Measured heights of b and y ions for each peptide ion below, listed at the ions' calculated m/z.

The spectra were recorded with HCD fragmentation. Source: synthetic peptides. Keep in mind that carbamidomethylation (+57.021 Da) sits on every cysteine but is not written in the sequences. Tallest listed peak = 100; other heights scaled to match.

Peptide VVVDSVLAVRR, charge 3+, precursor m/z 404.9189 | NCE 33
175.119: 51 y1
199.144: 22 b2
307.708: 5 y5 2+
357.243: 5 y6 2+
400.759: 83 y7 2+
430.288: 4 y3
458.272: 32 y8 2+
501.326: 10 y4
507.806: 100 y9 2+
557.341: 33 y10 2+
614.410: 15 y5
800.510: 4 y7
915.537: 5 y8

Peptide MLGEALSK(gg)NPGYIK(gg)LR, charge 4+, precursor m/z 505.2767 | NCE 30
175.119: 15 y1
245.132: 27 b2
265.674: 3 y3 2+
288.203: 33 y2
302.153: 6 b3
322.216: 20 y4 2+
403.748: 6 y5 2+
431.196: 8 b4
472.747: 1 b8 2+
480.785: 48 y7 2+
502.233: 23 b5
529.769: 5 b9 2+
530.341: 100 y3
537.806: 6 y8 2+
591.992: 1 y14 3+
606.806: 4 b11 2+
615.317: 9 b6
643.425: 73 y4
658.875: 10 y9 2+
702.391: 34 y10 2+
758.933: 10 y11 2+
794.452: 14 y12 2+
806.488: 38 y5
858.973: 2 y13 2+
863.510: 18 y6
887.484: 7 y14 2+
944.487: 2 b8
960.562: 49 y7
1074.605: 18 y8

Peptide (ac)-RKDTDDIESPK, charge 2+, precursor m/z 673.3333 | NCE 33
147.113: 19 y1
199.119: 9 b1
244.166: 100 y2
327.214: 5 b2
329.661: 1 b5 2+
331.198: 41 y3
387.175: 10 b6 2+
442.241: 18 b3
443.717: 4 b7 2+
460.240: 5 y4
508.238: 2 b8 2+
543.289: 2 b4
551.754: 5 b9 2+
573.324: 15 y5
600.281: 3 b10 2+
658.315: 23 b5
688.351: 8 y6
773.342: 47 b6
803.378: 1 y7
886.427: 10 b7
904.426: 8 y8
1015.469: 30 b8
1019.453: 4 y9
1102.501: 29 b9
1147.548: 2 y10

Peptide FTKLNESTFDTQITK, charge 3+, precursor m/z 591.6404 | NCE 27
147.113: 18 y1
248.160: 22 y2
249.123: 17 b2
361.245: 12 y3
367.198: 4 b6 2+
426.727: 14 y7 2+
461.237: 4 b8 2+
477.251: 6 y8 2+
489.303: 11 y4
520.767: 5 y9 2+
585.288: 5 y10 2+
590.351: 37 y5
604.345: 14 b5
705.378: 100 y6
733.388: 15 b6
762.899: 11 y13 2+
813.423: 11 y14 2+
820.420: 14 b7
852.446: 71 y7
921.468: 16 b8
953.494: 14 y8
1040.526: 15 y9
1169.568: 6 y10

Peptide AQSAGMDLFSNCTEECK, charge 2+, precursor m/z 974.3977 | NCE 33
147.113: 9 y1
200.103: 74 b2
287.135: 37 b3
307.143: 48 y2
358.172: 4 b4
415.194: 7 b5
436.186: 23 y3
546.234: 4 b6
565.229: 22 y4
661.261: 7 b7
666.276: 31 y5
774.345: 4 b8
826.307: 32 y6
921.413: 1 b9
940.350: 34 y7
1027.382: 100 y8
1174.450: 78 y9
1287.534: 33 y10
1402.561: 35 y11
1533.602: 9 y12
1590.623: 18 y13
1661.660: 6 y14
1748.692: 7 y15

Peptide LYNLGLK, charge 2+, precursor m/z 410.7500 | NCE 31
147.113: 20 y1
260.197: 14 y2
277.155: 12 b2
317.218: 50 y3
391.198: 7 b3
430.302: 32 y4
544.345: 98 y5
561.303: 4 b5
707.409: 100 y6

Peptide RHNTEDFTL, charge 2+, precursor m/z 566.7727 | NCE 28
132.102: 14 y1
233.150: 46 y2
255.133: 1 b4 2+
294.167: 7 b2
319.654: 4 b5 2+
377.167: 83 b6 2+
380.218: 2 y3
408.210: 6 b3
450.702: 35 b7 2+
501.225: 40 b8 2+
509.258: 6 b4
638.300: 18 b5
753.327: 100 b6
900.396: 78 b7
1001.444: 20 b8

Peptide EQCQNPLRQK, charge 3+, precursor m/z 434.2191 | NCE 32
147.113: 41 y1
216.140: 3 y3 2+
258.108: 4 b2
272.682: 3 y4 2+
275.171: 6 y2
321.208: 88 y5 2+
378.230: 24 y6 2+
418.139: 2 b3
431.272: 27 y3
442.259: 13 y7 2+
522.274: 54 y8 2+
544.357: 22 y4
586.304: 10 y9 2+
641.409: 100 y5
755.452: 36 y6
883.511: 2 y7

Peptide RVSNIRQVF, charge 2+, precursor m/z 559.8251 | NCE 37
166.086: 56 y1
256.177: 13 b2
265.155: 12 y2
285.672: 4 b5 2+
343.209: 13 b3
363.722: 100 b6 2+
393.213: 3 y3
427.751: 56 b7 2+
457.252: 74 b4
477.286: 34 b8 2+
549.314: 11 y4
570.336: 62 b5
662.398: 11 y5
726.437: 15 b6
776.441: 14 y6
863.473: 90 y7
962.542: 63 y8

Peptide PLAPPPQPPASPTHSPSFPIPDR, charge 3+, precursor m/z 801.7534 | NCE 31
175.119: 35 y1
211.144: 54 b2
282.181: 35 b3
299.171: 4 y5 2+
379.234: 12 b4
387.199: 14 y3
464.748: 4 y8 2+
576.793: 8 y10 2+
597.336: 23 y5
675.844: 9 y12 2+
701.398: 6 b7
738.386: 8 b15 2+
744.404: 8 y6
754.878: 6 y14 2+
803.405: 11 y15 2+
830.428: 3 b17 2+
831.436: 8 y7
851.931: 100 y16 2+
928.489: 76 y8
952.489: 8 b19 2+
964.487: 18 y18 2+
1013.013: 54 y19 2+
1015.521: 30 y9
1061.539: 24 y20 2+
1097.058: 9 y21 2+
1152.580: 6 y10
1153.600: 8 y22 2+
1350.680: 11 y12
1702.855: 7 y16

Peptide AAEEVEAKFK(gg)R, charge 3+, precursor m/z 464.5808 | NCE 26
143.081: 19 b2
272.124: 2 b3
382.232: 6 y5 2+
401.167: 1 b4
417.257: 1 y2
446.754: 7 y6 2+
496.288: 16 y7 2+
560.809: 23 y8 2+
564.325: 6 y3
625.330: 100 y9 2+
660.849: 41 y10 2+
692.420: 2 y4
763.457: 3 y5
892.500: 4 y6
991.568: 1 y7

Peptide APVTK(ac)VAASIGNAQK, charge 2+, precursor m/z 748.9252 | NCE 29
147.113: 8 y1
169.097: 33 b2
268.166: 15 b3
275.171: 7 y2
346.208: 8 y3
359.198: 1 y7 2+
369.213: 13 b4
460.251: 8 y4
517.273: 29 y5
539.319: 29 b5
564.822: 2 y11 2+
611.843: 4 b13 2+
615.346: 9 y12 2+
630.357: 16 y6
638.387: 32 b6
664.880: 1 y13 2+
709.424: 15 b7
713.407: 24 y14 2+
717.389: 32 y7
780.461: 8 b8
788.426: 44 y8
859.463: 100 y9
867.493: 2 b9
958.532: 74 y10
1037.599: 2 b11
1128.637: 32 y11
1222.679: 1 b13
1229.685: 48 y12
1328.753: 14 y13

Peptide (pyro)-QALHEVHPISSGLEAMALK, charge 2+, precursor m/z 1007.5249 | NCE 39
147.113: 26 y1
260.197: 16 y2
331.234: 11 y3
433.219: 70 b4
462.274: 6 y4
504.767: 8 b9 2+
533.312: 7 y5
548.283: 5 b10 2+
562.262: 100 b5
591.799: 3 b11 2+
620.309: 30 b12 2+
661.330: 51 b6
676.852: 10 b13 2+
677.363: 4 y13 2+
741.373: 21 b14 2+
776.891: 7 b15 2+
798.389: 42 b7
832.460: 2 y8
895.442: 4 b8
919.492: 2 y9
1006.524: 3 y10
1008.526: 8 b9
1095.558: 3 b10
1216.661: 6 y12
1239.612: 5 b12
1352.696: 3 b13
1353.719: 2 y13
1481.738: 3 b14
1552.775: 2 b15